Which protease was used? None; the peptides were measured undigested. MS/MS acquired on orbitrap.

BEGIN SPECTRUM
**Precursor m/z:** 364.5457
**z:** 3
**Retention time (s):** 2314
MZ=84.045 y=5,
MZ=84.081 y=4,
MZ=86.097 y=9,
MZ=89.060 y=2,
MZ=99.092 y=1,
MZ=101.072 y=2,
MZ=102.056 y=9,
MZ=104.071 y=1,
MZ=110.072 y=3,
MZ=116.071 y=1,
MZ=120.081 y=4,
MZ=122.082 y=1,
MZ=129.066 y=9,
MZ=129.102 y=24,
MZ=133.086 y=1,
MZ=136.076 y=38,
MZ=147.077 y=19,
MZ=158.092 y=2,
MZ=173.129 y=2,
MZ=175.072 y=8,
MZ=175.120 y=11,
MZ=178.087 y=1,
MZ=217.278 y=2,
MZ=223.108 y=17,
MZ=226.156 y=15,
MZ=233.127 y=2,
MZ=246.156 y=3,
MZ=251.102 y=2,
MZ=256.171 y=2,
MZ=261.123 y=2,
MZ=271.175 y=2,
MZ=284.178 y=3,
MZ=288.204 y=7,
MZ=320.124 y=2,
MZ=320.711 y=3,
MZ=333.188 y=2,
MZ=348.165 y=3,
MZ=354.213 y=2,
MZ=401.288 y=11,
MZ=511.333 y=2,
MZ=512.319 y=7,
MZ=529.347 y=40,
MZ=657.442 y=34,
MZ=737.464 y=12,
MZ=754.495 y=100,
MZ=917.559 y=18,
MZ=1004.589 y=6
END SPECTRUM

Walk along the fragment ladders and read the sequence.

The precursor m/z of 364.5457 at charge 3+ translates to a neutral mass of 1090.615 Da.

In the y series, reading runs from the C-terminus and begins at water plus a proton (19.018):
y1 175.120: +156.102 = R
y2 288.204: +113.084 = L/I
y3 401.288: +113.084 = L/I
y4 529.347: +128.059 = Q
y5 657.442: +128.095 = K
y6 754.495: +97.053 = P
y7 917.559: +163.064 = Y
y8 1004.589: +87.030 = S
Last y ion to MH+: 87.03 = S

The matching sequence is SSYPKQILR, which has a calculated mass of 1090.613 Da. Caveat: nothing in these steps tells L from I.

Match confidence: 0.99
Peak annotations:
84.045 imm(Q-NH3)
84.081 imm(K-NH3)
86.097 imm(L/I)
101.072 imm(Q)
136.076 imm(Y)
147.077 a2
158.092 y1-NH3
175.072 b2
175.120 y1
223.108 internal SY-CO
226.156 internal PK
233.127 internal YP-CO
251.102 internal SY
261.123 internal YP
271.175 y2-NH3
288.204 y2
320.124 b3-H2O
320.711 y5-NH3++
354.213 internal PKQ
401.288 y3
511.333 y4-H2O
512.319 y4-NH3
529.347 y4
657.442 y5
737.464 y6-NH3
754.495 y6
917.559 y7
1004.589 y8